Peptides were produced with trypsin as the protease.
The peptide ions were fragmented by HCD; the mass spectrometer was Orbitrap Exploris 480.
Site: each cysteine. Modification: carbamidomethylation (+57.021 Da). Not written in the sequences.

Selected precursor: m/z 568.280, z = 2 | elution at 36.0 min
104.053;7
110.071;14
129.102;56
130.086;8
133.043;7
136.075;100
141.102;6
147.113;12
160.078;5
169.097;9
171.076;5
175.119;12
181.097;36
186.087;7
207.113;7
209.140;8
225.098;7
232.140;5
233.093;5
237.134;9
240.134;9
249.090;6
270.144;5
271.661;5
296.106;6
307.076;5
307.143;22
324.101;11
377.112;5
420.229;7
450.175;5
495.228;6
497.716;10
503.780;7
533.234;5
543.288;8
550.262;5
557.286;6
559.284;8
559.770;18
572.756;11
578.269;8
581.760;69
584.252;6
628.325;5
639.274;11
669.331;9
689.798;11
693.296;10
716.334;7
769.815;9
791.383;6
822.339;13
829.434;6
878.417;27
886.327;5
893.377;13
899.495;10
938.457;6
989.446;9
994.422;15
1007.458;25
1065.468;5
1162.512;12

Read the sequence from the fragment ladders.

The precursor at m/z 568.280 with charge 2+ has a neutral mass of 1134.545 Da.

y ladder, starting at 19.018 for water plus a proton, read from the C-terminus:
y1 147.113: +128.095 = K
y2 307.143: +160.030 = C(+57.02)
y3 420.229: +113.086 = L/I
y4 557.286: +137.057 = H
y5 628.325: +71.039 = A
y6 791.383: +163.058 = Y
y7 878.417: +87.034 = S
y8 1007.458: +129.041 = E
Remainder from the last y ion to MH+: 128.09 = K

Here is the b series, read from the N-terminus and starting from a proton (1.007):
b(n) 716.334: +715.327 = an unassigned stretch
b(n) 989.446: +273.112 = a gap that fits C(+57.02) + L/I, or S + W (order open)
Gap from the last b ion to MH+ - H2O: 128.10 = K

Matched to KESYAHLCK, 1134.549 Da calc. The ladders do not distinguish L from I.

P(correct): 0.99
What each peak is: 110.071: imm. H | 129.102: y1-H2O | 130.086: y1-NH3 | 133.043: imm. C(cam) | 136.075: imm. Y | 147.113: y1 | 240.134: b2-H2O | 307.143: y2 | 420.229: y3 | 495.228: b8++ | 557.286: y4 | 559.770: p-NH3++ | 628.325: y5 | 716.334: b6 | 791.383: y6 | 878.417: y7 | 989.446: b8 | 1007.458: y8